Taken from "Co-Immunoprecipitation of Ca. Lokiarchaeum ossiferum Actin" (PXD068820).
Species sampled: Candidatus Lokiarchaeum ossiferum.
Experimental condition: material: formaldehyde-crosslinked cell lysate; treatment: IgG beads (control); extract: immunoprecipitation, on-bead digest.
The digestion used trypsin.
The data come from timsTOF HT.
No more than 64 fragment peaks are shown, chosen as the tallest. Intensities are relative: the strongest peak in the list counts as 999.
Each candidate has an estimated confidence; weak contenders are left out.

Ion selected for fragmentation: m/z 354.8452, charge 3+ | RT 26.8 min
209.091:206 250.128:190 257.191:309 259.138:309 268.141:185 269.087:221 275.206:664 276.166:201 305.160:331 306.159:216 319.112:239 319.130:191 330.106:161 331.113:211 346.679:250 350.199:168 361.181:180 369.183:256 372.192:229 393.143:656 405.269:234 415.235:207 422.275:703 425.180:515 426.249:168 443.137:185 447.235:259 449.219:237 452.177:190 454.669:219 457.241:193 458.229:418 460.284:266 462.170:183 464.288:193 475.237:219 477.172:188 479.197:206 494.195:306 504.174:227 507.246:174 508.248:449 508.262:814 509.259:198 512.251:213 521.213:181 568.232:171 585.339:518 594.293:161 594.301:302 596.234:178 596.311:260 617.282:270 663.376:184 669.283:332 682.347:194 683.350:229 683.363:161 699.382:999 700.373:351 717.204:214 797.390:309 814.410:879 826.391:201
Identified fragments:
m/z 699.382: y5
m/z 814.410: y6
m/z 422.275: y3
m/z 275.206: y2
m/z 393.143: DNY internal
m/z 585.339: y4
m/z 425.180: NYF internal
m/z 458.229: y7^2+
m/z 797.390: y6-17
m/z 682.347: y5-17
m/z 350.199: y5^2+
Interpretation: FTDNYFKK - confident, 99%
Molecular formula: C51H71N11O14 | Calculated monoisotopic mass: 1061.5182 Da | Intensity explained: 32% | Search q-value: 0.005 | Neutral mass: 1061.514 Da | Stretches of unproven order: none